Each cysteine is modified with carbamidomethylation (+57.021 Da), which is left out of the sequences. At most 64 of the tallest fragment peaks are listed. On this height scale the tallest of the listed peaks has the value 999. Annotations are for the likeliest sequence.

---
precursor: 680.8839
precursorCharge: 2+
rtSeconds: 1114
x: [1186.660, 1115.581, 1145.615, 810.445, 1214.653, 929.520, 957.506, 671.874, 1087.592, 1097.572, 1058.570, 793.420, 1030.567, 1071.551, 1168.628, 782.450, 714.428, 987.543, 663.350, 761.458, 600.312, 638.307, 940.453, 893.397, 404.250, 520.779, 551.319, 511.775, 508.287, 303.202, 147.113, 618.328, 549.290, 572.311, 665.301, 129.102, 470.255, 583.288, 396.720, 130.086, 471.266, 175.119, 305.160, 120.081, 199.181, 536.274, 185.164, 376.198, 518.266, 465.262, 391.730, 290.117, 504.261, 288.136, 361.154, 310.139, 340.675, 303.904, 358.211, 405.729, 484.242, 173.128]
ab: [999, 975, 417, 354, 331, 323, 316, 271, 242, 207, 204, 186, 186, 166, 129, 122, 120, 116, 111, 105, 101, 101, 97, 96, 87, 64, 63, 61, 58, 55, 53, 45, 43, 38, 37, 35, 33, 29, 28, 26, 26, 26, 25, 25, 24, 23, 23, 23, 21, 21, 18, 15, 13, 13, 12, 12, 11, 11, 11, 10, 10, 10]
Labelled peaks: a11 (1186.66); b10 (1115.58); b7 (810.45); b11 (1214.65); a8 (929.52); b8 (957.51); precursor-H2O^2+ (671.87); a10 (1087.59); b10-H2O (1097.57); b9 (1058.57); b7-NH3 (793.42); a9 (1030.57); a7 (782.45); y7 (761.46); b5 (600.31); y4 (404.25); b9-H2O^2+ (520.78); y5 (551.32); y3 (303.20); y1 (147.11); b10-H2O^2+ (549.29); a5 (572.31); y1-H2O (129.10); b8-H2O^2+ (470.26); b5-NH3 (583.29); b7-H2O^2+ (396.72); y1-NH3 (130.09); b4 (471.27); Imm-F (120.08); b6-NH3^2+ (340.68); internal-PLF (358.21); b7^2+ (405.73)
Proposed peptide: QSVREPLFTGVK
Estimated probability: 99%
Next best: -
Mods: none
Elemental formula: C61H101N17O18
Theoretical neutral mass: 1359.7510 Da
Cleavages seen: 7 of 11
From protein: ATP synthase subunit alpha (PPAR00522_LOCUS16928, A0A7S0V9Y1)
Neutral mass: 1359.753 Da

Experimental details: The biological source of the sample is Polytomella sp. SAG 198.80. Proteins were subjected to digestion with trypsin. The instrument used was Q Exactive HF.